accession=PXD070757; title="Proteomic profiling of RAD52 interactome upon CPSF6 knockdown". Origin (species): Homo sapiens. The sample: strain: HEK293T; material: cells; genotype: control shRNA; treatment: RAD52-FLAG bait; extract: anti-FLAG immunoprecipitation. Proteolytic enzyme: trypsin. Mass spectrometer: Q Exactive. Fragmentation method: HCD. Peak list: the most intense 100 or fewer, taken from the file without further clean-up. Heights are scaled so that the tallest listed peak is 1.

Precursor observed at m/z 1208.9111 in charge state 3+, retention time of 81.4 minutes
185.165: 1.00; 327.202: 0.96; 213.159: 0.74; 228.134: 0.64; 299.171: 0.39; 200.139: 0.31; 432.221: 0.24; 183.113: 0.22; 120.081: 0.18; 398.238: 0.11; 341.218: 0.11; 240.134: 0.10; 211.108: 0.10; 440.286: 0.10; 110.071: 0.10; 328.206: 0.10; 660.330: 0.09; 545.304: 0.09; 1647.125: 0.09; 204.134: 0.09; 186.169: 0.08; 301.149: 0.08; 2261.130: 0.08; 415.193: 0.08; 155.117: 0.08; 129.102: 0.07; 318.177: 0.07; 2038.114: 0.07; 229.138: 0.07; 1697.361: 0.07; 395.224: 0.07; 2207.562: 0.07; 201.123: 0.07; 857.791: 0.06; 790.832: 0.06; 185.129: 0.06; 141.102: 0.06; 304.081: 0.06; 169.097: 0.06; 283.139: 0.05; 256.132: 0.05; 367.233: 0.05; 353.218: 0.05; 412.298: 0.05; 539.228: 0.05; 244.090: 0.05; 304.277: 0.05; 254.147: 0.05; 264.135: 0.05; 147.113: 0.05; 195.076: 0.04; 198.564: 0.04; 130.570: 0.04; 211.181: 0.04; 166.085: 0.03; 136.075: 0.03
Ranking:
  VINLANEM[+15.9949]FGYNGWAHSITQQNVDFVDLNNGK (good, 90%)
Modifications: oxidation on M8; Elemental formula: C160H238N44O51S; Calculated mass: 3623.7103 Da; Intensity explained: 77%; Backbone bonds with an ion: 9 of 31; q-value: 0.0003
Assignments: 185.17 = a2; 327.20 = b3; 213.16 = b2; 228.13 = int. IN; 299.17 = int. NLA; 200.14 = int. IN-28; 432.22 = y4; 183.11 = int. SI-18; 120.08 = immonium F; 341.22 = int. INL; 440.29 = b4; 110.07 = immonium H; 328.21 = b3 M+1; 660.33 = y6; 545.30 = y5; 204.13 = y2; 186.17 = a2 M+1; 301.15 = y3-17; 415.19 = y4-17; 129.10 = y1-18; 318.18 = y3; 229.14 = int. IN M+1; 201.12 = int. SI; 185.13 = int. LA; 244.09 = int. NE; 147.11 = y1; 136.08 = immonium Y